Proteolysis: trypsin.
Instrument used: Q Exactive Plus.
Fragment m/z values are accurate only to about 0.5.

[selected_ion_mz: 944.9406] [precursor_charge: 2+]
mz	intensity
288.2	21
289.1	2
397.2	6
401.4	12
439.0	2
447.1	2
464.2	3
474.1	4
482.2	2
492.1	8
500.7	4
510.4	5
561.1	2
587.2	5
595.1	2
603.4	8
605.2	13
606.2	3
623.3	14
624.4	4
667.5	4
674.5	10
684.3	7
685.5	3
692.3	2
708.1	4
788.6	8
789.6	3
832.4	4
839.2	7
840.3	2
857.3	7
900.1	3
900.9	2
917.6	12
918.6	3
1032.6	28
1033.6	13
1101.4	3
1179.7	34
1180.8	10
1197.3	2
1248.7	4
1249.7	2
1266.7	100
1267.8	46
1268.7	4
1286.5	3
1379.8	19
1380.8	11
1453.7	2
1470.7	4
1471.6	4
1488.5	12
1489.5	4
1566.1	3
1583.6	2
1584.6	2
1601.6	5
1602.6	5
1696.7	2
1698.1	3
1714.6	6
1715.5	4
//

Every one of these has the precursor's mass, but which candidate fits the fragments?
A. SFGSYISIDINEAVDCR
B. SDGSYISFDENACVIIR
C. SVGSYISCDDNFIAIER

B, SDGSYISFDENACVIIR. Count the b and y ions that match: 5 for A, 19 for B and 1 for C.

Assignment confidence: secure, 99%
Annotation: y2 288.2; y3 401.4; y5 603.4; b6 623.3; b6 iso1 624.4; y6 674.5; b7-H2O 692.3; y7 788.6; y7 iso1 789.6; b8 857.3; y8 917.6; y8 iso1 918.6; y9 1032.6; y9 iso1 1033.6; b10 1101.4; y10 1179.7; y10 iso1 1180.8; y11-H2O 1248.7; y11 1266.7; y11 iso1 1267.8; b12 1286.5; y12 1379.8; y12 iso1 1380.8; b14-H2O 1470.7; b16-H2O 1696.7